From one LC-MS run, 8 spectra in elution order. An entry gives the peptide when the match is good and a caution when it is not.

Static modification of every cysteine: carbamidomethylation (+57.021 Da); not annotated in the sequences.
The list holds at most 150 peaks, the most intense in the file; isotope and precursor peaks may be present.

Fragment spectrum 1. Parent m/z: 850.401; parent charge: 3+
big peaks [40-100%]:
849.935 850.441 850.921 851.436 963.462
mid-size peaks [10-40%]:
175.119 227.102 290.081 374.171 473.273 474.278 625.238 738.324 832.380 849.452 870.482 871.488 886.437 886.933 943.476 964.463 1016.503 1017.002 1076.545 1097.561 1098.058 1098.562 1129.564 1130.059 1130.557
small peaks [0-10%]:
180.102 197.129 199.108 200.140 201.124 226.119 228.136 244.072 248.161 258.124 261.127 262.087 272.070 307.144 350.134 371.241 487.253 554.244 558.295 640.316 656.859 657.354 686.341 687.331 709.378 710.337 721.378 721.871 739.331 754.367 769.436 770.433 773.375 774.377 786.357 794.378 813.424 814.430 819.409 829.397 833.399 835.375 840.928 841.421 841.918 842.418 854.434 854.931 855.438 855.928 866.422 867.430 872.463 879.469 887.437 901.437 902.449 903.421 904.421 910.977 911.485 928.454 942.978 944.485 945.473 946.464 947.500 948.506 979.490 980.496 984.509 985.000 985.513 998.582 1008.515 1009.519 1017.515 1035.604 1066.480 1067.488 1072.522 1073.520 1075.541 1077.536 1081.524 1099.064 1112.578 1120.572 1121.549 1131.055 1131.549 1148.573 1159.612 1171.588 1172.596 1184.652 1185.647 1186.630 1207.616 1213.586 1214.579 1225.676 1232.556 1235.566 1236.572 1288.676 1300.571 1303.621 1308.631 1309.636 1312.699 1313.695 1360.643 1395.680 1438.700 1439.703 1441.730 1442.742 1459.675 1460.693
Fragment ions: 1098.06 y19-CH4SO++ iso1 | 1130.06 y19++ iso1 | 738.32 b12++ | 1130.56 y19++ iso2 | 1097.56 y19-CH4SO++ | 1129.56 y19++ | 943.48 y8 | 290.08 b2 | 886.44 y15++ | 175.12 y1 | 1098.56 y19-CH4SO++ iso2 | 886.93 y15++ iso1 | 1016.50 y17++ | 1017.00 y17++ iso1 | 984.51 y17-CH4SO++ | 1072.52 y9 | 854.43 y7-H2O | 887.44 y15++ iso2 | 773.38 y6 | 1395.68 y12-CH4SO | 1235.57 y10 | 1131.06 y19++ iso3 | 1171.59 y10-CH4SO | 1459.68 y12 | 910.98 y16-CH4SO++ | 272.07 b2-H2O | 1172.60 y10-CH4SO iso1 | 774.38 y6 iso1 | 942.98 y16++ | 911.49 y16-CH4SO++ iso1 | 1120.57 y19-H2O++ | 1236.57 y10 iso1 | 855.44 y7-H2O iso1 | 944.49 y8 iso1 | 794.38 y13++ | 1073.52 y9 iso1 | 686.34 y5 | 1099.06 y19-CH4SO++ iso3 | 262.09 a2 | 709.38 y6-CH4SO
What it could be:
  ECPEFIALQSHYEAVSNLHM[+15.9949]R with an M+2 precursor	very strong, 99%
Chemical formula: C110H167N31O35S2; Residues whose order the peaks leave open: E1-C2, P3-E4, A7-L8, S10-H11, A14-V15, N17-M20

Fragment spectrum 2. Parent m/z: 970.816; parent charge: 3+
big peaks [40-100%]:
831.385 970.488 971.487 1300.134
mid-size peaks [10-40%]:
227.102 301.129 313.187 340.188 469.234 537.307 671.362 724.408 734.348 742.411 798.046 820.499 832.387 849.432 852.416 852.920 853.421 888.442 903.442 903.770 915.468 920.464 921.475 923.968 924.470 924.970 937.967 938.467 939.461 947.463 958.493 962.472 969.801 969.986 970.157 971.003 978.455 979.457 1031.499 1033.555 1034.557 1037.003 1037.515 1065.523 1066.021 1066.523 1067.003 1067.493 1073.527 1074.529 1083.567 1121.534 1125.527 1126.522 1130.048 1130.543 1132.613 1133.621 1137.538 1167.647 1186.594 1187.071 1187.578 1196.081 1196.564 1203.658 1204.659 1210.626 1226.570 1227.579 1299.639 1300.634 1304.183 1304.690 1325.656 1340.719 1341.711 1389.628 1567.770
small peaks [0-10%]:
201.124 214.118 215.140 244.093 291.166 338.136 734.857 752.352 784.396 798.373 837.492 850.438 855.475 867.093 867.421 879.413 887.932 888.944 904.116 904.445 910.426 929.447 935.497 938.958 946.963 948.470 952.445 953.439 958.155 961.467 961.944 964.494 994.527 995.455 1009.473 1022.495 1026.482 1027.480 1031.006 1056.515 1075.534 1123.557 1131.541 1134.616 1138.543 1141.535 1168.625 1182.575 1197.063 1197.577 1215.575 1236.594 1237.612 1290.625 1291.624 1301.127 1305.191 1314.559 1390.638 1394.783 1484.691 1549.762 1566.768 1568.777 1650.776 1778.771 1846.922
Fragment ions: 1300.13 y24++ iso1 | 1299.64 y24++ | 1300.63 y24++ iso2 | 1065.52 y20++ | 1066.02 y20++ iso1 | 924.47 y17++ iso1 | 820.50 y7 | 923.97 y17++ | 1066.52 y20++ iso2 | 1130.54 y21++ iso1 | 313.19 b3 | 1567.77 b15-H2O | 1210.63 y11 | 340.19 int(PEL) | 924.97 y17++ iso2 | 537.31 y4 | 1186.59 y22++ | 1121.53 y21-NH3++ | 1130.05 y21++ | 1037.00 y19++ | 469.23 int(PELE) | 915.47 y17-NH3++ | 1325.66 y12 | 1549.76 y14 | 1290.63 y24-H2O++ | 784.40 b15-H2O++ | 1301.13 y24++ iso3 | 1568.78 b15-H2O iso1 | 1650.78 y15 | 935.50 b9 | 1056.52 y20-H2O++ | 1846.92 y17 | 929.45 b18-NH3++
What it could be:
  AIQPELEGPEPVTSHDSSTN[+0.9840]GLINYIK	very strong, 98%
Chemical formula: C127H200N32O46; Residues whose order the peaks leave open: A1-Q3, P4-E5, P11-V12, S14-H15, S17-N20, G21-I23, N24-K27

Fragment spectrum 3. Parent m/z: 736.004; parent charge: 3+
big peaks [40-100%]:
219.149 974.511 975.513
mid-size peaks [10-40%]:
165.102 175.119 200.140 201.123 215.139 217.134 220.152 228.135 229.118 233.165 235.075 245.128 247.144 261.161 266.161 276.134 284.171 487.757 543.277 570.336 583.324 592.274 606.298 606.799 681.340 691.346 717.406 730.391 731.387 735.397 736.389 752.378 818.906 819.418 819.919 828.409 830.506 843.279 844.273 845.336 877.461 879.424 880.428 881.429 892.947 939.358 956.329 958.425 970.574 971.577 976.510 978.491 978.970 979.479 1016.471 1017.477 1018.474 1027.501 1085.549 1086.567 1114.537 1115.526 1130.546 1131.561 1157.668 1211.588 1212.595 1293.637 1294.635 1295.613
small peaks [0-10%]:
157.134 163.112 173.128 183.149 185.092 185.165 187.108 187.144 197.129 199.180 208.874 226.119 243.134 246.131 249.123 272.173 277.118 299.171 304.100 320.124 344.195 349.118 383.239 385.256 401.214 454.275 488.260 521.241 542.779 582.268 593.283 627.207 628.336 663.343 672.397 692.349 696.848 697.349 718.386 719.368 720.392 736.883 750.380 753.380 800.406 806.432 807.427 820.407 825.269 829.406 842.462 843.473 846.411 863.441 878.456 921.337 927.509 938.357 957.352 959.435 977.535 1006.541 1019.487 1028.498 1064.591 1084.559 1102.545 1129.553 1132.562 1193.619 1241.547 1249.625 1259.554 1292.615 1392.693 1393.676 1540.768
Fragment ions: 974.51 y8 | 975.51 y8 iso1 | 843.28 b7 | 730.39 y6 | 284.17 y2 | 1085.55 y9-NH3 | 592.27 int(PFFEA) | 877.46 y7 | 487.76 y8++ | 235.08 b2 | 976.51 y8 iso2 | 691.35 int(PFFEAV) | 543.28 y9-NH3++ | 266.16 y2-H2O | 583.32 y5 | 939.36 b8-H2O iso1 | 627.21 b5 | 454.28 y4 | 938.36 b8-H2O | 488.26 y8++ iso1 | 692.35 int(PFFEAV) iso1 | 521.24 int(PFFE) | 825.27 b7-H2O | 593.28 int(PFFEA) iso1 | 349.12 b3 | 383.24 y3 | 1084.56 y9-H2O | 1249.63 y10 | 542.78 y9-H2O++
What it could be:
  M[+15.9949]SNYDTDLFQPFFEAVHK with an M+1 precursor	very strong, 99%
Chemical formula: C101H141N23O31S; Residues whose order the peaks leave open: M1-S2, Y4-D5, T6-D7, F9-Q10, H17-K18

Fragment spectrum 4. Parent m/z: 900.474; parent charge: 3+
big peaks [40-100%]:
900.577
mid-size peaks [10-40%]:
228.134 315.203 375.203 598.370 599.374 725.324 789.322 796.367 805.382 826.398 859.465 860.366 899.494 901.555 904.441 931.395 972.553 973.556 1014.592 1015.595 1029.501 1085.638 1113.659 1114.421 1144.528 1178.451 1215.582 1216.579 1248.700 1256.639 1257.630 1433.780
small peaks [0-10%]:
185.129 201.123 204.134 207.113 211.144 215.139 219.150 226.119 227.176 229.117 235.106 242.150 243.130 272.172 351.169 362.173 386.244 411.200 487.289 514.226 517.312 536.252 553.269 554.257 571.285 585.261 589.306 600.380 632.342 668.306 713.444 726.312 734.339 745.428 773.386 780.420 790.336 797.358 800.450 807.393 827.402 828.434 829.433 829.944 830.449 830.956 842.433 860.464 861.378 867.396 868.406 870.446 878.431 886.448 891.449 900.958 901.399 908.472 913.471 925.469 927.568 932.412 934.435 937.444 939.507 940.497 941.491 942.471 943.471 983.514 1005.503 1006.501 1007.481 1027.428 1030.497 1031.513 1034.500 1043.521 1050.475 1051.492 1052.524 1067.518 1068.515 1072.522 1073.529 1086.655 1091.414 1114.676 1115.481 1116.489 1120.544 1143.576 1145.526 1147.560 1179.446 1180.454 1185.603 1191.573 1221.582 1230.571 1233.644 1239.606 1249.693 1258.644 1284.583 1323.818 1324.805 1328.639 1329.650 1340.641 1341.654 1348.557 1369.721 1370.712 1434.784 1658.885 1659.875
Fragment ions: 1014.59 y10 | 315.20 y3 | 1113.66 y11 | 1015.60 y10 iso1 | 805.38 b8 | 904.44 b9 | 242.15 b3 | 487.29 y5 | 386.24 y4 | 1067.52 b10 | 201.12 y2-NH3 | 713.44 y7 | 927.57 y9 | 886.45 b9-H2O | 1323.82 y13 | 1068.52 b10 iso1 | 1230.57 b11
What it could be:
  AVAYGDLDVYYSGPIVSDVIITAPAK with an M+2 precursor	strong, 90%
Chemical formula: C125H193N27O39; Residues whose order the peaks leave open: A1-A3, Y4-D8, S12-G13, P14-I15, D18-V19, P24-K26
Another precursor seems to contribute: GNQATVLLENPQGQYLLNLDQLTR (3+), giving 517.31 y4 | 571.29 b6 | 632.34 y5 | 745.43 y6 | 859.47 y7 | 972.55 y8 | 1085.64 y9 | 1248.70 y10 | 1433.78 y12

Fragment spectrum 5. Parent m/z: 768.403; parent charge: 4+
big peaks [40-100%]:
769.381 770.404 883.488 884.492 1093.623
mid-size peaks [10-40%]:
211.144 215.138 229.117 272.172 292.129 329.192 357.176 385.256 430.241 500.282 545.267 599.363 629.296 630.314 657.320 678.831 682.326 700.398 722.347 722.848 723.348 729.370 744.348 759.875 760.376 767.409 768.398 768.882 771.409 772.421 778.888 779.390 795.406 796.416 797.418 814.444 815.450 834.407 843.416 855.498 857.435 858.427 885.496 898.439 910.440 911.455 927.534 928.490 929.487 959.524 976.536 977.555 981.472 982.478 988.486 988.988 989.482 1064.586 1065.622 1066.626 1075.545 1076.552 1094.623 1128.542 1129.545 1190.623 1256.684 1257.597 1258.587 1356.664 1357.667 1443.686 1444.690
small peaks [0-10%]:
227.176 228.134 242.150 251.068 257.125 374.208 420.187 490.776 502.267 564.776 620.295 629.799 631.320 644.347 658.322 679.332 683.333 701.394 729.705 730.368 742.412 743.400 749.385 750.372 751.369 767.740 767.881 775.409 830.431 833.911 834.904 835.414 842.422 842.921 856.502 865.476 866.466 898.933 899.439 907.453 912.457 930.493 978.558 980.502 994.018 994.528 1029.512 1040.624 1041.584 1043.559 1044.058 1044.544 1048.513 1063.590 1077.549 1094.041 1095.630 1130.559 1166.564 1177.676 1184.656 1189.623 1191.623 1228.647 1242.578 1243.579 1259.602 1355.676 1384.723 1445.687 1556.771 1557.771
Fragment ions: 883.49 b7 | 770.40 b6 | 884.49 b7 iso1 | 1093.62 b9 | 1257.60 y11 | 722.35 y13++ | 1094.62 b9 iso1 | 682.33 y6 | 1128.54 y10 | 771.41 b6 iso1 | 1443.69 y13 | 430.24 y4 | 211.14 int(LP) | 928.49 y24+++ | 722.85 y13++ iso1 | 981.47 y9 | 910.44 y8 | 778.89 y14++ | 834.41 y15-NH3++ | 855.50 a7 | 1444.69 y13 iso1 | 779.39 y14++ iso1 | 795.41 y7 | 329.19 y3 | 657.32 b5 | 1356.66 y12 | 292.13 int(YQ) | 545.27 y5 | 1129.55 y10 iso1 | 1256.68 b10 | 629.30 y11++ | 885.50 b7 iso2 | 723.35 y13++ iso2 | 796.42 y7 iso1 | 898.44 y16-NH3++ | 229.12 int(VE) | 988.99 y17++ iso1 | 988.49 y17++ | 729.37 y19+++ | 989.48 y17++ iso2 | 797.42 y7 iso2 | 678.83 y12++ | 1357.67 y12 iso1 | 982.48 y9 iso1 | 865.48 b7-H2O | 898.93 y16-NH3++ iso1 | 420.19 int(YQQ) | 899.44 y16-NH3++ iso2 | 502.27 int(PIYQ) | 564.78 y10++ | 1556.77 y14 | 729.71 y19+++ iso1 | 834.90 y15-NH3++ iso1 | 683.33 y6 iso1 | 1095.63 b9 iso2 | 856.50 a7 iso1 | 1445.69 y13 iso2 | 742.41 a6 | 490.78 b8++ | 227.18 int(LL) | 833.91 y15-H2O++ | 629.80 y11++ iso1 | 679.33 y12++ iso1 | 980.50 y25+++ | 242.15 int(QI) | 257.13 int(QQ) | 374.21 int(PIY) | 620.30 y11-H2O++ | 1557.77 y14 iso1 | 1044.54 b17++ | 866.47 b7-NH3 | 658.32 b5 iso1
What it could be:
  EREELLLPIYQQISVEFADLHDTPGR with an M+2 precursor	strong, 90%
  EREELLLPIYQQ[+0.9840]ISVEFADLHDTPGR with an M+1 precursor	very weak, 5%
Deamidation and a 13C precursor both add about 1 Da.
Chemical formula: C137H214N36O44; Residues whose order the peaks leave open: E3-L5, P24-R26

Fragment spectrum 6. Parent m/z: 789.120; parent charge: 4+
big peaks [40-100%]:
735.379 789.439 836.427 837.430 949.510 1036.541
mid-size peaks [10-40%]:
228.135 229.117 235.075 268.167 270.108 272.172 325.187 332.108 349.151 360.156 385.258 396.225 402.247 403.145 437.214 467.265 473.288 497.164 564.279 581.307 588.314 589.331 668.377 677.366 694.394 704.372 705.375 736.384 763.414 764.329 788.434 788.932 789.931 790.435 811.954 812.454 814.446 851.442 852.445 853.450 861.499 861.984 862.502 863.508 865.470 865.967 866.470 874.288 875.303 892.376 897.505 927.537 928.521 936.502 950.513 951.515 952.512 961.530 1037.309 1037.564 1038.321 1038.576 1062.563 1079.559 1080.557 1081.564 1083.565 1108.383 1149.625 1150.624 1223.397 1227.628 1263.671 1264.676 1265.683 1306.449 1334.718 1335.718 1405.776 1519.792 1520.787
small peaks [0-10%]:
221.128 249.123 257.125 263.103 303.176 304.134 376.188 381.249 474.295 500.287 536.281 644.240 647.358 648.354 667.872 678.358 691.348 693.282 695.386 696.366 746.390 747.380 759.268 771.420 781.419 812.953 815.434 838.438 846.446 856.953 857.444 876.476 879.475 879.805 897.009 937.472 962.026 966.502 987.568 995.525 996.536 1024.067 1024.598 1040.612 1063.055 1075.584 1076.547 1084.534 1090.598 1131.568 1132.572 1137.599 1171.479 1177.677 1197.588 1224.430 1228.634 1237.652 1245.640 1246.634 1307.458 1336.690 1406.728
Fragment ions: 836.43 y7 | 1036.54 y9 | 735.38 y6 | 949.51 y8 | 837.43 y7 iso1 | 1263.67 y11 | 874.29 b7 | 950.51 y8 iso1 | 473.29 y4 | 588.31 y5 | 951.52 y8 iso2 | 325.19 int(PIN) | 1334.72 y12 | 1264.68 y11 iso1 | 1149.63 y10 | 396.23 int(PINA) | 581.31 int(PINAAN) | 235.08 b2 | 952.51 y8 iso3 | 865.47 y16++ | 1335.72 y12 iso1 | 736.38 y6 iso1 | 1519.79 y14 | 1520.79 y14 iso1 | 1150.62 y10 iso1 | 865.97 y16++ iso1 | 467.27 int(PINAA) | 1306.45 b11-H2O | 1108.38 b9 | 866.47 y16++ iso2 | 402.25 y3 | 497.16 b4 | 1265.68 y11 iso2 | 1197.59 y22++ | 474.30 y4 iso1 | 303.18 y2 | 838.44 y7 iso2 | 759.27 b6 | 644.24 b5 | 1307.46 b11-H2O iso1 | 856.95 y16-NH3++ | 1246.63 y11-NH3 | 1131.57 y21-NH3++ | 257.13 int(NAA) | 1245.64 y11-H2O
What it could be:
  SM[+15.9949]FDFDDYADTVPINAANLSITFDAVQR with an M+1 precursor	very strong, 99%
Chemical formula: C139H206N34O48S; Residues whose order the peaks leave open: S1-M2, F3-D4, Y8-A9, D10-V12, P13-I14, N15-A16, Q27-R28

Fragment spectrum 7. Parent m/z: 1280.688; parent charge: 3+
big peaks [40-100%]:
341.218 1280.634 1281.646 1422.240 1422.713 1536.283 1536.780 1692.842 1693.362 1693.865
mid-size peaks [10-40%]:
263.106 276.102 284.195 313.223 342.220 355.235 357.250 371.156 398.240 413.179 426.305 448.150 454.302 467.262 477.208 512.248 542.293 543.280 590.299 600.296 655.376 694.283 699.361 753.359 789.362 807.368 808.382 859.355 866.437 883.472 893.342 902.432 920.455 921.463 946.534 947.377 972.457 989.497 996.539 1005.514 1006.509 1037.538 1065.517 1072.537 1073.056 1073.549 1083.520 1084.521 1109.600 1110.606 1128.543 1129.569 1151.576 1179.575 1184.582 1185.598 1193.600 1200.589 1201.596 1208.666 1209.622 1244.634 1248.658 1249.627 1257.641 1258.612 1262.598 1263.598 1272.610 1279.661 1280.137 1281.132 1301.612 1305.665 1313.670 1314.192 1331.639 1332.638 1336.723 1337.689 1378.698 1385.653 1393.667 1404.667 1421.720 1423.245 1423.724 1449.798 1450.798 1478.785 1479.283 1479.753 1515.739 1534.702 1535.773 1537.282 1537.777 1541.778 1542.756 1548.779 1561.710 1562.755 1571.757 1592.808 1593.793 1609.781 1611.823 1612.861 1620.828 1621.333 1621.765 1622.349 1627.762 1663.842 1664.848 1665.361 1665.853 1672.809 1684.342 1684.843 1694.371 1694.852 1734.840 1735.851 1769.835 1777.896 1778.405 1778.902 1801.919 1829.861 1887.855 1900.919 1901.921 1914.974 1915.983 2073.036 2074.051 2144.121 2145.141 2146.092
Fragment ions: 341.22 b4 | 1422.24 y25++ | 1109.60 y9 | 355.24 int(QLI) | 1664.85 y30++ | 313.22 a4 | 1478.79 y26++ | 426.31 a5 | 1479.28 y26++ iso1 | 946.53 y8 | 1665.36 y30++ iso1 | 284.20 b3 | 1336.72 y11 | 1110.61 y9 iso1 | 1449.80 y12 | 1208.67 y10 | 1665.85 y30++ iso2 | 1248.66 y22-H2O++ | 655.38 b8 | 1684.84 y31-H2O++ iso1 | 883.47 b10 | 357.25 y3 | 1314.19 y23++ | 342.22 b4 iso1 | 1037.54 y18++ | 454.30 b5 | 1378.70 y24++ | 1073.55 y19++ iso1 | 1592.81 y28++ | 1684.34 y31-H2O++ | 1257.64 y22++ | 1305.67 y23-NH3++ | 1548.78 b30-NH3++ | 1450.80 y12 iso1 | 477.21 int(GYQQ) | 1193.60 y21++ | 1073.06 y19++
What it could be:
  IAVGIGSGIDISELQQIASAN[+0.9840]HDVLQVYGYQQLIPK with an M+1 precursor	weak, 50%
  IAVGIGSGIDISELQ[+0.9840]QIASANHDVLQVYGYQQLIPK with an M+1 precursor	very weak, 15%
  IAVGIGSGIDISELQQIASANHDVLQVYGYQQLIPK with an M+2 precursor	very weak, 10%
  IAVGIGSGIDISELQQ[+0.9840]IASANHDVLQVYGYQQLIPK with an M+1 precursor	very weak, 10%
Deamidation and a 13C precursor both add about 1 Da.

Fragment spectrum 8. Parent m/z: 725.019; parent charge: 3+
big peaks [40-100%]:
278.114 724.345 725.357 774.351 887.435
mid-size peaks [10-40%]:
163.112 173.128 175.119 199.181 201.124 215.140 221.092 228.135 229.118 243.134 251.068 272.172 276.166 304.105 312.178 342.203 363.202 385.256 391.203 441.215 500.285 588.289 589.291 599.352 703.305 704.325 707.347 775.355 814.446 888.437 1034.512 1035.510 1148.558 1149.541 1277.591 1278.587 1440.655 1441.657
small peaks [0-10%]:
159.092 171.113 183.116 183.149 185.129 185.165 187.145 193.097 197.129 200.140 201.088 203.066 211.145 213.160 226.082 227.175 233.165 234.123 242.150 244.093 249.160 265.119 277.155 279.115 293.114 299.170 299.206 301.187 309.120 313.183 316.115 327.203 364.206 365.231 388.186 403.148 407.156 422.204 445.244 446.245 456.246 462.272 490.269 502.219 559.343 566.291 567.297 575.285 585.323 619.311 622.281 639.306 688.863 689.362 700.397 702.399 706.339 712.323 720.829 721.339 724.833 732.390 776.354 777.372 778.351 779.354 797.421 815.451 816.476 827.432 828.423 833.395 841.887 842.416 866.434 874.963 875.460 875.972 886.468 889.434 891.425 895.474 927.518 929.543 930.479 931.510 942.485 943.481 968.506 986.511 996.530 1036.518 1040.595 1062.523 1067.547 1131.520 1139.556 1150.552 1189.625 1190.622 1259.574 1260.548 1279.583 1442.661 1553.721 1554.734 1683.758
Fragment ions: 774.35 y6 | 278.11 b3 | 887.44 y7 | 588.29 y4 | 363.20 a4 | 703.31 y5 | 775.36 y6 iso1 | 1148.56 y9 | 221.09 b2 | 175.12 y1 | 1277.59 y10 | 229.12 int(VE) | 888.44 y7 iso1 | 1034.51 y8 | 312.18 y2 | 228.14 int(GGL) | 201.12 int(VE-CO) | 1278.59 y10 iso1 | 1440.66 y11 | 1441.66 y11 iso1 | 1035.51 y8 iso1 | 391.20 b4 | 589.29 y4 iso1 | 215.14 int(EL-CO) | 441.22 y3 | 342.20 int(LVE) | 243.13 int(EL) | 293.11 int(YE) | 327.20 int(GGLV) | 193.10 a2 | 776.35 y6 iso2 | 213.16 int(LV) | 889.43 y7 iso2 | 462.27 a5 | 732.39 b7 | 407.16 int(YEN) | 279.12 b3 iso1 | 619.31 b6 | 777.37 y12++ | 1553.72 y12 | 833.40 y13-NH3++ | 720.83 y11++ | 1554.73 y12 iso1 | 1279.58 y10 iso2 | 249.16 int(LY-CO) | 185.17 int(LV-CO) | 277.16 int(LY) | 639.31 y10++ | 171.11 int(GL) | 1442.66 y11 iso2 | 1260.55 y10-NH3 | 1259.57 y10-H2O | 364.21 a4 iso1 | 185.13 int(LA) | 712.32 y11-NH3++ | 895.47 b8 | 891.43 y14++ | 1036.52 y8 iso2 | 313.18 y2 iso1 | 1131.52 y9-NH3 | 226.08 int(EN-H2O) | 265.12 int(YE-CO) | 490.27 b5 | 841.89 y13++ | 244.09 int(EN)
What it could be:
  YGGLVELYENFLADFEHR with an M+1 precursor	very strong, 99%
Chemical formula: C101H142N24O30; Residues whose order the peaks leave open: Y1-G2

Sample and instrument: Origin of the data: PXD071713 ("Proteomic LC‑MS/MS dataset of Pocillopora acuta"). Species: Pocillopora acuta. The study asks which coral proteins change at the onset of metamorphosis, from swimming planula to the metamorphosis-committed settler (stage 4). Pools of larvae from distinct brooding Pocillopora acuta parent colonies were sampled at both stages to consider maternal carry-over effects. Experimental condition: material: whole larvae (pool of 10); time: stage 4 settler. The proteins were cleaved with trypsin. The instrument was Q Exactive HF, and the fragmentation method was HCD.